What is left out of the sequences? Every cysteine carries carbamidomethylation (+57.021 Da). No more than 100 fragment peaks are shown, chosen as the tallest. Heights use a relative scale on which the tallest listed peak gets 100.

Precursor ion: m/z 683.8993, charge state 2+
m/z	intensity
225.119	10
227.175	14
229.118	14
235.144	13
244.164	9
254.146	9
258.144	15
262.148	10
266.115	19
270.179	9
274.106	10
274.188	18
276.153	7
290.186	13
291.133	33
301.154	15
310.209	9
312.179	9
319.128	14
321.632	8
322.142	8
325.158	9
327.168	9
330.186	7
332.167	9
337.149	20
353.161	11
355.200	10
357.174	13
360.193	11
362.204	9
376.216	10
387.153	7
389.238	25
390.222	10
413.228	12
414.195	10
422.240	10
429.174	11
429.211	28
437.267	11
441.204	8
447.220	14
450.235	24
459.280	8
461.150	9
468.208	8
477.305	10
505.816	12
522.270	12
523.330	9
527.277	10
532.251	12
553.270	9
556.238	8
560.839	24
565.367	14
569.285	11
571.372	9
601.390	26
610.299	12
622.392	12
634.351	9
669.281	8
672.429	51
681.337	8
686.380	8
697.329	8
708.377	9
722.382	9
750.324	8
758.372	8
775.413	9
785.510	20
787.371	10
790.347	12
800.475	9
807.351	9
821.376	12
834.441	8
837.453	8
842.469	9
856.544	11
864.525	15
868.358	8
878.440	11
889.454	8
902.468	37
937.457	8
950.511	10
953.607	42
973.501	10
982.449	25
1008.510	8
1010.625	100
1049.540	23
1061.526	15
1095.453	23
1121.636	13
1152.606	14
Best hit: DIQGPALALVLEK
Estimated confidence: almost certain, 99%
Molecular formula: C62H107N15O19; Share of listed intensity explained: 29%; Bonds covered: 9 of 12; Residues the ladder does not order: D1-I2, L9-V10, E12-K13
Ions assigned: 229.118 b2 | 258.144 y2-H2O | 276.153 y2 | 357.174 b3 | 389.238 y3 | 414.195 b4 | 477.305 y9 2+ | 505.816 y10 2+ | 560.839 y11-H2O 2+ | 565.367 int(PALALV) | 601.390 y5 | 672.429 y6 | 785.510 y7 | 856.544 y8 | 953.607 y9 | 1010.625 y10 | 1121.636 y11-NH3

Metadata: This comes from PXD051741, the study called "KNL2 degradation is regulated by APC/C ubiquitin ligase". Organism of origin: Arabidopsis thaliana. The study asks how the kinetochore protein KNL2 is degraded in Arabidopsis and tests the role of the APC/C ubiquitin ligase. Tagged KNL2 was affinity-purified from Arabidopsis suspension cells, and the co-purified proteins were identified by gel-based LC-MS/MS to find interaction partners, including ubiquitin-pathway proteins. Sample details: extract: IgG bead affinity purification, in-gel tryptic digest. The proteins had been digested by trypsin. The experiment used maXis as its mass spectrometer.